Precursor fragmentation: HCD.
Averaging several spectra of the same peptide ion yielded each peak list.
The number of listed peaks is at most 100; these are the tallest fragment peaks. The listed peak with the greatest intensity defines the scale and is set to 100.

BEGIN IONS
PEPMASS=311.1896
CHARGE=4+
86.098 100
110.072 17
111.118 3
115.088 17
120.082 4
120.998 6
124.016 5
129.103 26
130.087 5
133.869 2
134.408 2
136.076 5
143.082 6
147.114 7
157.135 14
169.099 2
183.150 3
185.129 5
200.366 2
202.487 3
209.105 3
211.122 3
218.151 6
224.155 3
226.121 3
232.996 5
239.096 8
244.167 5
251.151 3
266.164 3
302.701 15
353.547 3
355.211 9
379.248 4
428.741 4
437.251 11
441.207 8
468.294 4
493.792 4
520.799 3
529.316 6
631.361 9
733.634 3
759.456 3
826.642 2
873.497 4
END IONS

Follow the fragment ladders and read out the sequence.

The precursor ion at m/z 311.1896 carries charge 4+, so its neutral mass is 1240.729 Da.

Here is the y series, read from the C-terminus and starting from water plus a proton (19.018):
y1 147.114: +128.096 = K
y2 218.151: +71.037 = A
y3 355.211: +137.060 = H
y4 468.294: +113.083 = L/I
y5 631.361: +163.067 = Y
y6 759.456: +128.095 = K
y7 873.497: +114.041 = N
Final y -> MH+: 368.24 = a stretch that the mass alone does not identify

Partial sequence: <gap 368.24>NKYLHAK. Leu and Ile weigh the same, so both are written L.

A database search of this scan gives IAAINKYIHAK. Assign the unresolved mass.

The gap of 368.24 is IAAI, calculated 368.242.
Calculated mass 1240.729 Da; observed 1240.729 Da.

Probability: 99%
Fragment assignments: 147.114 is y(1), 218.151 is y(2), 355.211 is y(3), 468.294 is y(4), 631.361 is y(5), 211.122 is y(5)+++, 759.456 is y(6), 873.497 is y(7), 437.251 is y(7)++, 493.792 is y(8)++, 529.316 is y(9)++, 185.129 is b(2), 129.103 is y(1)-H2O, 130.087 is y(1)-NH3, 428.741 is y(7)-NH3++, 520.799 is y(9)-NH3++, 157.135 is a(2), 115.088 is internal-AA-CO, 143.082 is internal-AA, 209.105 is internal-HA, 251.151 is internal-IH, 86.098 is immonium L/I, 110.072 is immonium H, 136.076 is immonium Y